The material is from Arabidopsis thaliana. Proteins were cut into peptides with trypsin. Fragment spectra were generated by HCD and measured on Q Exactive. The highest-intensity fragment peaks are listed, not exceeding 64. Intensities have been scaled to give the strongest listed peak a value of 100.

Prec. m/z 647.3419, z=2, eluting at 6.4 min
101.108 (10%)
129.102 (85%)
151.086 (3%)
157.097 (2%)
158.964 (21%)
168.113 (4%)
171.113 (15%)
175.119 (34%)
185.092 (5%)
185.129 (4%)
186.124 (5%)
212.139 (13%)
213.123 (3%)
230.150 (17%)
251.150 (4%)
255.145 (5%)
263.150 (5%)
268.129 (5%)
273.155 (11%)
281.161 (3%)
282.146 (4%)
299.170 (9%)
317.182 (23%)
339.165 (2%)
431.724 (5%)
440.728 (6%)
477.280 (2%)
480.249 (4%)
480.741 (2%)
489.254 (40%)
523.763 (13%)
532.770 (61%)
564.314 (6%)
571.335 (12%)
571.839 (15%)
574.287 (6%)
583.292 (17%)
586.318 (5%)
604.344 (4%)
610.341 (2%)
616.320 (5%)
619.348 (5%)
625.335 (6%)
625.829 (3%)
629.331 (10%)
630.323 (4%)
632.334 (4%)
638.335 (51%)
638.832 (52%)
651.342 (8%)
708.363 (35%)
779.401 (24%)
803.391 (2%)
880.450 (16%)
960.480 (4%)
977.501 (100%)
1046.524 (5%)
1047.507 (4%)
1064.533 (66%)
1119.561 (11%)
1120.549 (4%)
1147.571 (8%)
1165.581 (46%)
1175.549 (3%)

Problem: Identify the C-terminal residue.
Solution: R, arginine.

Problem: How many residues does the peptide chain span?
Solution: 13 amino acid residues.

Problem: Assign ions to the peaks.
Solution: a1 at 101.11; internal SP-CO at 157.10; y1 at 175.12; internal SP at 185.09; b2-H2O at 212.14; b2-NH3 at 213.12; b2 at 230.15; b3-H2O at 299.17; b3 at 317.18; y9-H2O 2+ at 431.72; y9 2+ at 440.73; y4 at 477.28; y10-H2O 2+ at 480.25; y10-NH3 2+ at 480.74; y10 2+ at 489.25; y11-H2O 2+ at 523.76; y11 2+ at 532.77; y5 at 564.31; y12-H2O 2+ at 574.29; y12 2+ at 583.29; b6 at 586.32; b7-H2O at 625.34; p-H2O 2+ at 638.34; p-NH3 2+ at 638.83; y6 at 651.34; y7 at 708.36; y8 at 779.40; y9 at 880.45; y10-NH3 at 960.48; y10 at 977.50; y11-H2O at 1046.52; y11-NH3 at 1047.51; y11 at 1064.53; b12 at 1119.56; y12-H2O at 1147.57; y12 at 1165.58

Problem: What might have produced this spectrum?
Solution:
* KTSPTAGSSSSKR | confident

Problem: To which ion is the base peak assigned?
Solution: The signal at m/z 977.501 corresponds to y10, namely the last 10 residues (PTAGSSSSKR), charge 1+.

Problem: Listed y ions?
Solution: y1, y4, y5, y6, y7, y8, y9, y10, y11 and y12.

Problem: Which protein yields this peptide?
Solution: DEK domain-containing chromatin-associated protein 3 (DEK3, Q9SUA1), residues 485 to 497 (other genes whose proteins hold it: 4).